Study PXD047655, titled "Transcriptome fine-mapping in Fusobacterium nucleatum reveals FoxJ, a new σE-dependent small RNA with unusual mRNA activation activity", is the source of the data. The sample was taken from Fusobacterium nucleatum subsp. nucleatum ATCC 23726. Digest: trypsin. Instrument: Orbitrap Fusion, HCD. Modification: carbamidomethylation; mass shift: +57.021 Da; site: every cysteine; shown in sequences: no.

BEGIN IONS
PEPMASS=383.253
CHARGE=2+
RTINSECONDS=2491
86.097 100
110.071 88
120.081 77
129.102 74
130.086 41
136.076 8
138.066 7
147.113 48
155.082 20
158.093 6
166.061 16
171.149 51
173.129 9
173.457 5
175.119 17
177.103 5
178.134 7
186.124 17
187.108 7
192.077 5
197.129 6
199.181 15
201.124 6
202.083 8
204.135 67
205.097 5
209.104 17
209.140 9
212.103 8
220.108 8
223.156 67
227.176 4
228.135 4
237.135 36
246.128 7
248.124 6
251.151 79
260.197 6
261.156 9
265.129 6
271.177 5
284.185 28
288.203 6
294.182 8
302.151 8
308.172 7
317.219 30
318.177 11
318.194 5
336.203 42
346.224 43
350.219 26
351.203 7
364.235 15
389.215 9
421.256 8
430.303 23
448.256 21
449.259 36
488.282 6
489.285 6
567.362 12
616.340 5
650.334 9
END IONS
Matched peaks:
imm L/I: 86.097
imm H: 110.071
y1-H2O: 129.102
y1-NH3: 130.086
y1: 147.113
a2: 171.149
y2-H2O: 186.124
y2-NH3: 187.108
internal LI-CO: 199.181
y2: 204.135
internal VH-CO: 209.140
internal HL-CO: 223.156
internal LI: 227.176
internal VH: 237.135
internal HL: 251.151
y5(2+): 284.185
y3: 317.219
b3-H2O: 318.194
b3: 336.203
internal VHL: 350.219
internal HLI: 364.235
internal HLIG: 421.256
y4: 430.303
y5: 567.362
Sequence: VVHLIGK
Est. probability: 99%
Modifications: none | Chemical formula: C36H64N10O8 | Calculated monoisotopic mass: 764.4909 Da | Cleavages seen: 5 of 6 | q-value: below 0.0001 | Protein: Methionine--tRNA ligase (metG, Q8RE57) | Residues: 255-261 | Taxon: Fusobacterium nucleatum | Neutral mass: 764.491 Da